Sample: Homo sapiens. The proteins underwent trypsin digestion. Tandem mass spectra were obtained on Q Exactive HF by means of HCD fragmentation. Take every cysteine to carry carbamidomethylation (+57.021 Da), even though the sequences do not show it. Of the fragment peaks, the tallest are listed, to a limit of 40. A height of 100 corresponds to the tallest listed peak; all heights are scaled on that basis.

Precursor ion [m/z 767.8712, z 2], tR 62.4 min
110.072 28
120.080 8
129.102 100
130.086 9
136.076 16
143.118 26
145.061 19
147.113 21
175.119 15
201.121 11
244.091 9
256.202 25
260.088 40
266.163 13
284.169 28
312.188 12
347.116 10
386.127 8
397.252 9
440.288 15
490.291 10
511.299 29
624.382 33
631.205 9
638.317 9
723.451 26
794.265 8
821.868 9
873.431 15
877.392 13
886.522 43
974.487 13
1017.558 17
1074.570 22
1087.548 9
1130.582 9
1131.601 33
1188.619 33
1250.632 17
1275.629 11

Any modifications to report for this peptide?
The answer is no.

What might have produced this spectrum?
SGDSGGGMYVINLHK (secure)

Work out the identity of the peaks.
110.072: imm. H, 129.102: y1-H2O, 130.086: y1-NH3, 136.076: imm. Y, 145.061: b2, 147.113: y1, 260.088: b3, 266.163: y2-H2O, 284.169: y2, 347.116: b4, 386.127: b5-H2O, 397.252: y3, 440.288: internal VINL, 511.299: y4, 624.382: y5, 631.205: b8-H2O, 638.317: y12++, 723.451: y6, 794.265: b9-H2O, 886.522: y7, 1017.558: y8, 1074.570: y9, 1131.601: y10, 1188.619: y11, 1275.629: y12

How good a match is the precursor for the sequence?
The mass error is +2.1 ppm, as the calculated m/z is 767.8696.

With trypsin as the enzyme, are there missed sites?
There are none.